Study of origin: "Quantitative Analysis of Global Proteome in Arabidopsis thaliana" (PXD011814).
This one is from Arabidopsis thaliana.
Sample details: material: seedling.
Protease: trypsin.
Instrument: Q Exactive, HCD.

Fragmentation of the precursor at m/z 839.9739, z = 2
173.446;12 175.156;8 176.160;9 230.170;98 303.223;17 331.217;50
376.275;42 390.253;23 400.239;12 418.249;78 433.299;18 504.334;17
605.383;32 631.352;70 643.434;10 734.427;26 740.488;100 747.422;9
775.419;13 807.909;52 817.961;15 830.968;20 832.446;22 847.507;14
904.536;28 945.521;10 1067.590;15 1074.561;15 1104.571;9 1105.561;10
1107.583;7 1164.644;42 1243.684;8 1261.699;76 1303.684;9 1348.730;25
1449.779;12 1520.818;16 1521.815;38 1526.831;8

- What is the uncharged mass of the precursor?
  1677.933 Da; that is (m/z − 1.00728) times 2.

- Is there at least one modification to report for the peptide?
  Yes. What should be reported: a TMT 6/10/11-plex tag on the N-terminus and a TMT 6/10/11-plex tag on K11.

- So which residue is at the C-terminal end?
  Lysine, symbol K.

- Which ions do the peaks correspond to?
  [(230.170, "tag ion"), (418.249, "b(2)"), (1261.699, "y(9)"), (631.352, "y(9)(2+)"), (331.217, "b(1)"), (376.275, "y(1)"), (1164.644, "y(8)"), (605.383, "y(3)"), (904.536, "y(6)"), (734.427, "y(4)"), (1348.730, "y(10)"), (390.253, "a(2)"), (832.446, "b(6)"), (830.968, "prec-H2O(2+)"), (303.223, "a(1)"), (504.334, "y(2)"), (1067.590, "y(7)"), (1074.561, "b(8)"), (847.507, "y(5)"), (775.419, "b(5)"), (400.239, "b(2)-H2O"), (945.521, "b(7)"), (747.422, "a(5)"), (1243.684, "y(9)-H2O")]

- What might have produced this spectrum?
  (+229.16)-TSPPYGLETQK(+229.16)
How sure: 99%

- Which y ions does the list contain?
  y1, y2, y3, y4, y5, y6, y7, y8, y9 and y10.